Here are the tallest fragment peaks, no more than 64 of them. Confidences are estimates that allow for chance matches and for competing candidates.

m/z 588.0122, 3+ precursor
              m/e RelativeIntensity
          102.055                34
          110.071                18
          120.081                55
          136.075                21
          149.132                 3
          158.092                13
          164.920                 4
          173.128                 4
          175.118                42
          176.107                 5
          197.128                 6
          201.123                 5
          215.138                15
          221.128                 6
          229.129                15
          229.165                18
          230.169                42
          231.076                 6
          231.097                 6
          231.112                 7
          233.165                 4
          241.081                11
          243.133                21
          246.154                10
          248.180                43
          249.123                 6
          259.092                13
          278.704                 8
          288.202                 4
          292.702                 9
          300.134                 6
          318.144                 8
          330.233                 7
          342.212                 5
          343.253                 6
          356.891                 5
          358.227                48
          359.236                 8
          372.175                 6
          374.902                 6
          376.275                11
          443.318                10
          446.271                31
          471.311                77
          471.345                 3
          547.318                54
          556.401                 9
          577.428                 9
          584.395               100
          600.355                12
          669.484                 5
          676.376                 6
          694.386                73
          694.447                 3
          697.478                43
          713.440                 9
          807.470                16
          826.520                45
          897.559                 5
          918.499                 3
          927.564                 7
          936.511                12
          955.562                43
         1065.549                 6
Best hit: [+229.1629]-QLILEEIFTSLAR
Certainty: 99%
Other possibilities: none close
Error: -5.2 ppm
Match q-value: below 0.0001
From protein: Nipped-B-like protein (Nipbl, Q6KCD5)
Residues: 1444-1456
Taxon: Mus musculus
Ions assigned:
175.118: y1
246.154: y2
359.236: y3
446.271: y4
547.318: y5
694.386: y6
807.470: y7
936.511: y8
1065.549: y9
358.227: b1
471.311: b2
584.395: b3
697.478: b4
826.520: b5
955.562: b6
158.092: y1-NH3
229.129: y2-NH3
342.212: y3-NH3
676.376: y6-H2O
918.499: y8-H2O
330.233: a1
443.318: a2
556.401: a3
669.484: a4
927.564: a6
173.128: SL-CO internal
201.123: SL internal
215.138: LE-CO internal
221.128: FT-CO internal
231.097: EE-CO internal
231.112: FT-H2O internal
241.081: EE-H2O internal
243.133: LE internal
249.123: FT internal
259.092: EE internal
372.175: LEE internal
102.055: imm E
120.081: imm F
230.169: cleaved tag

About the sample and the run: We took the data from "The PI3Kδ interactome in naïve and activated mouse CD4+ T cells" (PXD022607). Species: Mus musculus. Recorded for this sample: material: CD4+ T cell blasts; extract: streptavidin affinity purification; mixed: p110δ-AviTag vs control pull-down, unstimulated vs TCR-stimulated. The protein sample was treated with trypsin for digestion. Setup: Q Exactive Plus, HCD.